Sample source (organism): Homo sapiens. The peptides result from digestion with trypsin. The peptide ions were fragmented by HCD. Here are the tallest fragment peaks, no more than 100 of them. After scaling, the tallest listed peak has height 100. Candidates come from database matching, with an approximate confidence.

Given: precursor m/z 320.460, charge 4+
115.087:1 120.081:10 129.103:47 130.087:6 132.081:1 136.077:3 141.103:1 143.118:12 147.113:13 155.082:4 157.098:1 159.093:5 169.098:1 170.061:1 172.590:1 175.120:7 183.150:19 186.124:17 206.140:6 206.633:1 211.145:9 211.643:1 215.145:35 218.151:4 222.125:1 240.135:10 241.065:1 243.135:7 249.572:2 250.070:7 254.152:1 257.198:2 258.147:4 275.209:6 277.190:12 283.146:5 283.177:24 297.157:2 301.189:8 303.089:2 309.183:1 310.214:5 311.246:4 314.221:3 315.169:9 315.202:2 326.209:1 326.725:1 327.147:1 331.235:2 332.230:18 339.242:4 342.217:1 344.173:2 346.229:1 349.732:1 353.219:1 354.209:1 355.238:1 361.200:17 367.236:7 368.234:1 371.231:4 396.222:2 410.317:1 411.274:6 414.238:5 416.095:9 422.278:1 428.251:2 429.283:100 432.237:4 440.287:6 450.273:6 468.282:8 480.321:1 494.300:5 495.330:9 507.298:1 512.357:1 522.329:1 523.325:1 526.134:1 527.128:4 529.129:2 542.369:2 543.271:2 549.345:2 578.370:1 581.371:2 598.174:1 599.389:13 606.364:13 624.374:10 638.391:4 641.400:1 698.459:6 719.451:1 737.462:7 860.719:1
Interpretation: LEKPIVGIPGKK 99%
Molecular formula: C60H107N15O15
Protein: Copine-8 (CPNE8, Q86YQ8)
Taxon: Homo sapiens
Residues the ladder does not order: L1-E2
Matched peaks: {"y4": 429.283, "y1-H2O": 129.103, "y4++": 215.145, "internal PGK": 283.177, "y3": 332.230, "y1": 147.113, "y6": 599.389, "b4": 468.282, "internal PIVG": 367.236, "b7": 737.462, "b2": 243.135, "y1-NH3": 130.087, "a4": 440.287, "y2": 275.209, "b4-H2O": 450.273, "y7": 698.459, "y4-H2O": 411.274, "internal PIV": 310.214, "b10-NH3++": 494.300, "internal KPI": 339.242, "b3": 371.231, "y3-H2O": 314.221, "b5": 581.371, "y2-H2O": 257.198, "y5": 542.369, "y3-NH3": 315.202, "b3-H2O": 353.219, "internal PIVGI": 480.321, "b7-H2O": 719.451, "y4-NH3++": 206.633, "y7++": 349.732, "b3-NH3": 354.209}